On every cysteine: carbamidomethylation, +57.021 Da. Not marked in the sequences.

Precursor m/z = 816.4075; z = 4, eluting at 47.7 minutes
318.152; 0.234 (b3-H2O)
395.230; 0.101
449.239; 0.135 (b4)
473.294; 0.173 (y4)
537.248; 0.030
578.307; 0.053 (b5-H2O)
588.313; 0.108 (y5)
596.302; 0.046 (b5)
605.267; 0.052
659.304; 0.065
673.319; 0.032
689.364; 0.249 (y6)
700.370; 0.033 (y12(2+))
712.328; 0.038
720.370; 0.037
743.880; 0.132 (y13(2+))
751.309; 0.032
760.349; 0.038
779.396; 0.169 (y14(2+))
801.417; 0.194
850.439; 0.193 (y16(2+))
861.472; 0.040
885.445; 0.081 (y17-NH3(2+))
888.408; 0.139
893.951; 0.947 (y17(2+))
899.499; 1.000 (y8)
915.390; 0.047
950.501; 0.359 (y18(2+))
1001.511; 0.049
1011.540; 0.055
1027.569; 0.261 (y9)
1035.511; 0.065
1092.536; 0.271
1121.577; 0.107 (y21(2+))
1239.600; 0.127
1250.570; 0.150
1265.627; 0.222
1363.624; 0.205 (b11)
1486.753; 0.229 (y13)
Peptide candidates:
1) STFLFYDFDNLISAAASEDKQPLTDLANR (prob. 0.90)
Mods: none | Formula: C146H220N36O49 | Calculated monoisotopic mass: 3261.5830 Da | Mass error: +5.5 ppm | Share of listed intensity explained: 73% | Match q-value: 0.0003 | Residues the ladder does not order: S1-L4, Y6-F8, D9-L11, E18-K20, P22-L23, L26-R29

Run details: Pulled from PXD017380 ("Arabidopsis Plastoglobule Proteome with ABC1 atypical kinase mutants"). Sample organism: Arabidopsis thaliana. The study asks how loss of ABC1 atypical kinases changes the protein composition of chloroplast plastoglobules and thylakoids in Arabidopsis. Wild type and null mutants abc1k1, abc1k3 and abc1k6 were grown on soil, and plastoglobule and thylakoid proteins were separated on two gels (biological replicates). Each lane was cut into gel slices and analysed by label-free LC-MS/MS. Experimental condition: strain: Col-0; time: 2.5 weeks growth; medium: soil, 16 hour photoperiod. Proteolysis was carried out with trypsin. The instrument in this experiment was Q Exactive.